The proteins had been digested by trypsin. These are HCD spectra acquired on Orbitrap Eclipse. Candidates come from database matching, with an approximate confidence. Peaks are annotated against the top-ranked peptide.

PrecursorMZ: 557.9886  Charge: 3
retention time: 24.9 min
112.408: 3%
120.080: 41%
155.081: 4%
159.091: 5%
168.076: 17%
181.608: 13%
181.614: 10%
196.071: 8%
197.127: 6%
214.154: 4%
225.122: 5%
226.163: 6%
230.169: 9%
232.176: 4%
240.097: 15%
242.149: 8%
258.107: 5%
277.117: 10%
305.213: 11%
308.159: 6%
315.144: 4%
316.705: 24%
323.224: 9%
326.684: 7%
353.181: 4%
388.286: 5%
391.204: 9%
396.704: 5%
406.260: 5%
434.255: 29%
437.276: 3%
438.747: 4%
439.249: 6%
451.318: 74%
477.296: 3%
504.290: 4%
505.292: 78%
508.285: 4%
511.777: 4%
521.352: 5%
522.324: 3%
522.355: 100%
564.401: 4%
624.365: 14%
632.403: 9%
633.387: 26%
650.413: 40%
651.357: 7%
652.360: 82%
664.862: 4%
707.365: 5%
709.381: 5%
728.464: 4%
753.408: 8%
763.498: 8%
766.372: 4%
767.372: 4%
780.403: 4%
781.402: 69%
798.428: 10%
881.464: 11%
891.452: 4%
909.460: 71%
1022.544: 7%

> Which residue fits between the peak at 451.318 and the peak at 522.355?
Subtraction gives 71.037, which matches the residue mass of alanine (A) (71.037).

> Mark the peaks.
451.318 y(1) +K[TMTpro], 226.163 y(1) 2+, 522.355 y(2) +A, 650.413 y(3) +Q, 763.498 y(4) +L, 434.255 b(1) +[TMTpro]-E, 505.292 b(2) +A, 652.360 b(3) +F, 781.402 b(4) +E, 909.460 b(5) +Q, 1022.544 b(6) +L, 632.403 y(3)-H2O, 633.387 y(3)-NH3, 891.452 b(5)-H2O, 406.260 a(1), 477.296 a(2), 624.365 a(3), 753.408 a(4), 881.464 a(5), 214.154 internal-QL-CO, 240.097 internal-EQ-H2O, 242.149 internal-QL, 258.107 internal-EQ, 277.117 internal-FE, 120.080 immonium F, 305.213 tag ion

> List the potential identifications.
[TMTpro]-EAFEQLQAK[TMTpro]
Certainty: almost certain
Other possibilities: none close

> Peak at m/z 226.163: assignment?
Identity of m/z 226.163: y(1) 2+ - the last residue (K), charge 2+.

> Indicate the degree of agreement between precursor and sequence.
The calculated m/z equals 557.9902; accordingly, the error equals -2.9 ppm.

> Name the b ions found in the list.
b1, b2, b3, b4, b5 and b6.

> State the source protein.
Outer kinetochore KNL1 complex subunit ZWINT (ZWINT, O95229), residues 133 to 141.